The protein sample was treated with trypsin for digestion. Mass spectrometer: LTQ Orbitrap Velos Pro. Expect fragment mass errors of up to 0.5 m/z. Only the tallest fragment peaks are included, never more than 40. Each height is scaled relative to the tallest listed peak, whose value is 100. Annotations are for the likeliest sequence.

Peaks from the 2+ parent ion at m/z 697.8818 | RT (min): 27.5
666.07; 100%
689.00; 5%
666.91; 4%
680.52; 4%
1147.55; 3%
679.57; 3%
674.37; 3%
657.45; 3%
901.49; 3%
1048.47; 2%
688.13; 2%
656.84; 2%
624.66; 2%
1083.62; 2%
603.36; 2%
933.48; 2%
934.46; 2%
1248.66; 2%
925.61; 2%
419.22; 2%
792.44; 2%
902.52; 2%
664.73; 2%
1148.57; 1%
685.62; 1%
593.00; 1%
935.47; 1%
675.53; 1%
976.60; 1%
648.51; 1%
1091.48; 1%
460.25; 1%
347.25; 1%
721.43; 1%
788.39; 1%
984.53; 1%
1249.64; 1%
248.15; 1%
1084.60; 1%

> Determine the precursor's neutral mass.
M = (m/z − 1.00728) × 2 = 1393.749 Da.

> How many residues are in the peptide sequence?
The peptide has 13 residues.

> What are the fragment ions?
y2 +TK = 248.15, y3 +V = 347.25, b6 = 674.37, b8 +GG = 788.39, b9 +L = 901.49, b10 +M[Oxidation] = 1048.47, b11 +V = 1147.55, b12 +T = 1248.66, b6-NH3 = 657.45, p-H2O 2+ = 689.00, b6 13C = 675.53, b9 13C = 902.52, b11 13C = 1148.57, b12 13C = 1249.64

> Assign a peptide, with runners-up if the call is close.
- FRDALAGGLM[Oxidation]VTK - 99%

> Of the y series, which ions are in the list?
y2 and y3.

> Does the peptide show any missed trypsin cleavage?
n = 1; after R2.